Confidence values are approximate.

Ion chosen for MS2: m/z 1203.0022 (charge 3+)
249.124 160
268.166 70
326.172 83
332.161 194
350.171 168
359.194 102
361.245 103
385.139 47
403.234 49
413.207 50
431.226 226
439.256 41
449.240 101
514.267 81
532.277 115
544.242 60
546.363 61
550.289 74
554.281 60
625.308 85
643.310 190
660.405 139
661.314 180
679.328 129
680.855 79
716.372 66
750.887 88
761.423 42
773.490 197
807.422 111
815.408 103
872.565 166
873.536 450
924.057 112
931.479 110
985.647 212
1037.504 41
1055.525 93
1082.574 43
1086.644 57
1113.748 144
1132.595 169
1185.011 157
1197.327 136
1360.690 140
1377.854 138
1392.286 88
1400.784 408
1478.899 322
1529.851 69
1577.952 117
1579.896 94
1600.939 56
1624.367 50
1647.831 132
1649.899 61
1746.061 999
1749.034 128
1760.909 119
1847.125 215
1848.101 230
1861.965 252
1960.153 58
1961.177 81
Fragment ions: b2 249.12; int PAV 268.17; int PEV 326.17; b3-H2O 332.16; b3 350.17; int TEK 359.19; y3 361.25; b4-H2O 431.23; int PEVI 439.26; b4 449.24; b5-H2O 532.28; y5 546.36; b5 550.29; int PEVID 554.28; y6 660.41; b6-H2O 661.31; b6 679.33; b12++ 680.86; b13++ 716.37; b14-H2O++ 750.89; y7 773.49; b7 807.42; b15-H2O++ 815.41; y8 872.57; y16++ 873.54; y17++ 924.06; b17++ 931.48; y9 985.65; y10 1113.75; b10 1132.60; parent-NH3+++ 1197.33; b12 1360.69; y12 1377.85; y26-NH3++ 1392.29; y26++ 1400.78; y13 1478.90; y14 1577.95; y29++ 1579.90; b15 1647.83; y16 1746.06; b16 1760.91; y17 1847.13; b17 1861.97; y18 1960.15
Peptide: TFTVTEKPEVIDASELTPAVTTYKLVINGKTLK
Estimated confidence: near certain, 99%
Modifications: none
Calculated monoisotopic mass: 3605.9808 Da
Precursor error: +1.1 ppm
Bond coverage: 22 of 32
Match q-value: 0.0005
Source protein: Immunoglobulin G-binding protein G (spg, P06654)
Residues: 277-309
Protein's organism: Streptococcus sp.
Neutral mass: 3605.985 Da
Stretches of unproven order: T1-F2, P8-V10, I11-D12, S14-E15, P18-A19, T22-Y23, G29-K30, T31-K33

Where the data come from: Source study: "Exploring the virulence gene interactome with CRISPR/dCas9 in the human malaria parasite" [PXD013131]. The sample analysed here came from Plasmodium falciparum 3D7. Conditions of this sample: strain: 3D7. The protease used was trypsin. Fragment spectra were generated by HCD and measured on Q Exactive HF-X.